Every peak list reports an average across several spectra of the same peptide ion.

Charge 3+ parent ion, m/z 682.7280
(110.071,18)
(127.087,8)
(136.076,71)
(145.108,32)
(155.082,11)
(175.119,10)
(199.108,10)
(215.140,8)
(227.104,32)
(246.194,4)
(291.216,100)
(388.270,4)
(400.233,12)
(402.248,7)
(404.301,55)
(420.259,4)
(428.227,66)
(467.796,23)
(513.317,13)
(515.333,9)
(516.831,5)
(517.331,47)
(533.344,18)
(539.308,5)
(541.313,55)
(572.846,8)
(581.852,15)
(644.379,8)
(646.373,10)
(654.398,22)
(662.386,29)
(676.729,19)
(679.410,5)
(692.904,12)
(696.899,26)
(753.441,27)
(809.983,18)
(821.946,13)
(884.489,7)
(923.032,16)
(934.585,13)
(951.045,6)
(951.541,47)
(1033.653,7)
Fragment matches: cleaved tag at 145.108 | int. PE-28 at 199.108 | int. IT at 215.140 | int. PE at 227.104 | y1 at 291.216 | a3 at 400.233 | int. K[+144.1021]E at 402.248 | y2 at 404.301 | b3 at 428.227 | y5(2+) at 467.796 | a4 at 513.317 | y3-18 at 515.333 | y6(2+) at 517.331 | y3 at 533.344 | b4 at 541.313 | y7-18(2+) at 572.846 | y7(2+) at 581.852 | y4-18 at 644.379 | y8(2+) at 646.373 | b5 at 654.398 | y4 at 662.386 | p-18(3+) at 676.729 | b10(2+) at 692.904 | y9(2+) at 696.899 | y10(2+) at 753.441 | y11(2+) at 809.983 | b12(2+) at 821.946 | b7 at 884.489 | y13(2+) at 923.032 | y5 at 934.585 | y6 at 1033.653
Top candidate: [+144.1021]-GPEIITEEVK[+144.1021]EEIK[+144.1021], probability 99%
Molecular formula: C83[13C]9H156N19[15N]3O29; Calculated monoisotopic mass: 2045.1622 Da; Matched intensity: 79%; Bond coverage: 12 of 13

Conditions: Sample species: Plasmodium falciparum. MS2 fragmentation method: HCD.